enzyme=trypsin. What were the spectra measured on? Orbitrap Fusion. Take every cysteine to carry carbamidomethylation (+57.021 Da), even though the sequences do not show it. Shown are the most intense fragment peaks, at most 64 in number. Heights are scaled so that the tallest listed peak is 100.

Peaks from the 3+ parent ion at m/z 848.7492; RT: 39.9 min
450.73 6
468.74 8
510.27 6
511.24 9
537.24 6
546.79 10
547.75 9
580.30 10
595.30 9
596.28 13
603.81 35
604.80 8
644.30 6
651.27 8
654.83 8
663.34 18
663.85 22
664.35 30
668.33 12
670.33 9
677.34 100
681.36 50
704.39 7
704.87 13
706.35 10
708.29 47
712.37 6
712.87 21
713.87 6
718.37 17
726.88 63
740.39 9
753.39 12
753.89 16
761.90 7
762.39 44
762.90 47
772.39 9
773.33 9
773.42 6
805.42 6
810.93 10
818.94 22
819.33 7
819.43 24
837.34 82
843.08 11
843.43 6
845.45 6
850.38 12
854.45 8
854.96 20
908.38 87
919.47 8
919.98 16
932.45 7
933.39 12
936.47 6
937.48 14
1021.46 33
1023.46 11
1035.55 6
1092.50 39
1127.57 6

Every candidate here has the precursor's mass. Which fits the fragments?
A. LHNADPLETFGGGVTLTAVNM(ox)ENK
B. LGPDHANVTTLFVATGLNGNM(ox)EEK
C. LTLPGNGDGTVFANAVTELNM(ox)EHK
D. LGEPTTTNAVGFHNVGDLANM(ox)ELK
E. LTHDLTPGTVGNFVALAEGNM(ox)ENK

The answer is E, LTHDLTPGTVGNFVALAEGNM(ox)ENK. Totals of matched b and y ions: 2 for A, 2 for B, 0 for C, 0 for D and 22 for E.

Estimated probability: 0.99
Ions assigned: 468.74 b9++ | 511.24 y9++ | 537.24 y4+ | 546.79 b11++ | 580.30 b5+ | 595.30 b12-NH3++ | 596.28 y11++ | 603.81 b12++ | 644.30 y6-CH4SO+ | 651.27 y5+ | 663.34 b6-H2O+ | 668.33 b13-H2O++ | 677.34 b13++ | 681.36 b6+ | 708.29 y6+ | 718.37 b14-NH3++ | 726.88 b14++ | 753.39 b15-H2O++ | 753.89 b15-NH3++ | 762.39 b15++ | 762.90 b15++ M+1 | 818.94 b16++ | 819.33 y7-H2O+ | 837.34 y7+ | 843.08 prec-NH3+++ | 845.45 b17-H2O++ | 854.45 b17++ | 908.38 y8+ | 932.45 y18++ | 936.47 b9+ | 1021.46 y9+ | 1035.55 b10+ | 1092.50 y10+ | 1127.57 y11-CH4SO+